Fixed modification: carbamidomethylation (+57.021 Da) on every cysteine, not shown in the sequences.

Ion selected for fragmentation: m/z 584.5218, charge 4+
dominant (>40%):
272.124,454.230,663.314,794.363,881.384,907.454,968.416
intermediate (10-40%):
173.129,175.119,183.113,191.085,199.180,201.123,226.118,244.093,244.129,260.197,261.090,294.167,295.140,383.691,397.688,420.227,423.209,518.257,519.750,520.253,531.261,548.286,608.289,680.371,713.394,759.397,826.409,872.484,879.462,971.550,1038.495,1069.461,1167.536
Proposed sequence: RHEQGWLMEVTSSMDQCIK (99%)
Modified residues: only the fixed ones; Elemental formula: C97H155N29O32S3; Bond coverage: 14 of 18; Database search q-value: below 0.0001; Neutral mass: 2334.058 Da; Order not shown by the fragments: R1-H2, Q4-G5, S13-M14, I18-K19
Assignments:
- int. VT-CO, 173.129
- int. VT-H2O, 183.113
- int. VT, 201.123
- int. DQ, 244.093
- y2, 260.197
- int. ME, 261.090
- b2, 294.167
- b6++, 397.688
- y3, 420.227
- b3, 423.209
- b7++, 454.230
- b8++, 519.750
- b8++ isotope, 520.253
- y4-NH3, 531.261
- y4, 548.286
- b5, 608.289
- y5, 663.314
- b6, 794.363
- a7, 879.462
- y7, 881.384
- b7, 907.454
- y8, 968.416
- b8, 1038.495
- y9, 1069.461
- b9, 1167.536

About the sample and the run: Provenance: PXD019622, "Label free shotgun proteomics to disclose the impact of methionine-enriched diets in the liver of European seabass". This sample is of Dicentrarchus labrax origin. Experimental condition: material: liver; time: 85 days of feeding. Proteins were digested with trypsin. Instrument = Q Exactive.